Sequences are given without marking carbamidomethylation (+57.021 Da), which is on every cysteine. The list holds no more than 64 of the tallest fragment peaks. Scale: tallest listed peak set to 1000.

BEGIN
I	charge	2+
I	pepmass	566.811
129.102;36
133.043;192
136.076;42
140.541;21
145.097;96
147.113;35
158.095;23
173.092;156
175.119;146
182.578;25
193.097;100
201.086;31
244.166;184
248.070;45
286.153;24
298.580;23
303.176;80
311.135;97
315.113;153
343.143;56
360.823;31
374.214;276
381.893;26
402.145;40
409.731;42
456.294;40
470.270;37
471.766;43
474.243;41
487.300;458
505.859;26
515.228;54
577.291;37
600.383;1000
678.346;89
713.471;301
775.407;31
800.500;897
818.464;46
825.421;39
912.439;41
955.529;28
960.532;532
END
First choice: ATCSILLAQR
Certainty: confident
Modifications: only the fixed ones; Chemical formula: C47H85N15O15S; Intensity explained: 79%; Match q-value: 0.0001; Observed mass: 1131.607 Da
Fragment annotation:
133.04 C(cam) immonium
145.10 a2
173.09 b2
175.12 y1
248.07 int(CS)
286.15 y2-NH3
303.18 y2
315.11 b3-H2O
374.21 y3
402.15 b4-H2O
470.27 y4-NH3
471.77 y8-H2O^2
487.30 y4
515.23 b5-H2O
600.38 y5
713.47 y6
800.50 y7
960.53 y8

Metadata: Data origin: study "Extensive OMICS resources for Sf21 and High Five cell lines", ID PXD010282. The study's record names Spodoptera frugiperda and Trichoplusia ni. The sample: strain: High Five; material: cells; extract: tryptic peptides, high pH reversed-phase prefractionated; method: MaxQuant Andromeda peak list, HCD FTMS. Peptides were generated by digestion with trypsin. Fragment m/z values are singly charged equivalents where a charge could be assigned, and as recorded otherwise.